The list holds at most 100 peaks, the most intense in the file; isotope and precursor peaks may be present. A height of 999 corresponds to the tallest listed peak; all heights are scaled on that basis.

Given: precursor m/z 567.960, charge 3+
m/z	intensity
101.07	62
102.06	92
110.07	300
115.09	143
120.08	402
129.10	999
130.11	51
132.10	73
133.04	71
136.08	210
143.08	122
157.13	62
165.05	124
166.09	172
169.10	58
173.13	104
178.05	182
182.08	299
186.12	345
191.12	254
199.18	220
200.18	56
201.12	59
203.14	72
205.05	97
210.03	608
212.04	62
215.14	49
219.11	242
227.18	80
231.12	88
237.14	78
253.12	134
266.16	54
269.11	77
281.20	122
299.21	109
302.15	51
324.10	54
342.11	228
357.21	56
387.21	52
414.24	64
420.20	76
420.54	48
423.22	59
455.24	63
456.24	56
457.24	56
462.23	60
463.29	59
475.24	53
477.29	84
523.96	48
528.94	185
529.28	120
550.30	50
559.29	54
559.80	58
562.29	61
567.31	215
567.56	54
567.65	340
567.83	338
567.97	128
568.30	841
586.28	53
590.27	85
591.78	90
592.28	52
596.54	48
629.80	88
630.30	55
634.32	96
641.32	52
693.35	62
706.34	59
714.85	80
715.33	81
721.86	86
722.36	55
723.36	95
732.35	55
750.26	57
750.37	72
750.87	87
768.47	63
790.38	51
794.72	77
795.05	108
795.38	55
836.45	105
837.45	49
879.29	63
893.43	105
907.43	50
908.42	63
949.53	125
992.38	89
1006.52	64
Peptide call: AFVHMEKEADAKAAIA [strong]
Modifications: none; Elemental formula: C75H120N20O23S; Bonds covered: 6 of 15; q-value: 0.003; From protein: RNA-binding protein 14 (RBM14, Q96PK6); Protein positions: 115-130; Termini: one end was not made by the enzyme; Order not shown by the fragments: A1-F2, E6-A13, I15-A16
Fragment annotation:
- 102.06: imm(E)
- 110.07: imm(H)
- 120.08: imm(F)
- 191.12: a2
- 203.14: y2
- 219.11: b2
- 455.24: b4
- 462.23: y13^3
- 586.28: b5
- 706.34: b13-NH3^2
- 714.85: b13^2
- 750.37: b14^2

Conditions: Material from Homo sapiens was analysed. Proteins were proteolysed with chymotrypsin. The mass spectrometer used was Q Exactive Plus, with HCD as the fragmentation method.